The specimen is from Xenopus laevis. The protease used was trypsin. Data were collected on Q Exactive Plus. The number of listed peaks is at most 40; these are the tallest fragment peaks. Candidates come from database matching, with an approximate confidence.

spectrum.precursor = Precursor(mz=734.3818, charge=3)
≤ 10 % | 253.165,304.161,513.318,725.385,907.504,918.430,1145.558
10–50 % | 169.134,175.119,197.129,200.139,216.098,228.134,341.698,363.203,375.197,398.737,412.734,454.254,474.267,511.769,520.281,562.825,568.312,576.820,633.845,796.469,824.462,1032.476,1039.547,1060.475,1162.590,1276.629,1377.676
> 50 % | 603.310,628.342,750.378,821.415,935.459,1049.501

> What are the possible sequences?
LRKDDPVTNLNNAFEVAER
Posterior probability: 99%

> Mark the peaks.
175.119 y1; 304.161 y2; 375.197 y3; 474.267 y4; 603.310 y5; 750.378 y6; 821.415 y7; 935.459 y8; 1049.501 y9; 1162.590 y10; 1276.629 y11; 1377.676 y12; 513.318 b4; 628.342 b5; 363.203 b6 2+; 824.462 b7; 412.734 b7 2+; 1039.547 b9; 520.281 b9 2+; 576.820 b10 2+; 633.845 b11 2+; 918.430 y8-NH3; 1032.476 y9-NH3; 1145.558 y10-NH3; 253.165 b2-NH3; 907.504 b8-H2O; 454.254 b8-H2O 2+; 511.769 b9-NH3 2+; 568.312 b10-NH3 2+; 796.469 a7; 169.134 int PV-CO; 197.129 int PV; 200.139 int NL-CO; 216.098 int TN; 228.134 int NL

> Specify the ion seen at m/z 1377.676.
The peak at m/z 1377.676 is the ion y12, which here means the last 12 residues (TNLNNAFEVAER), charge 1+.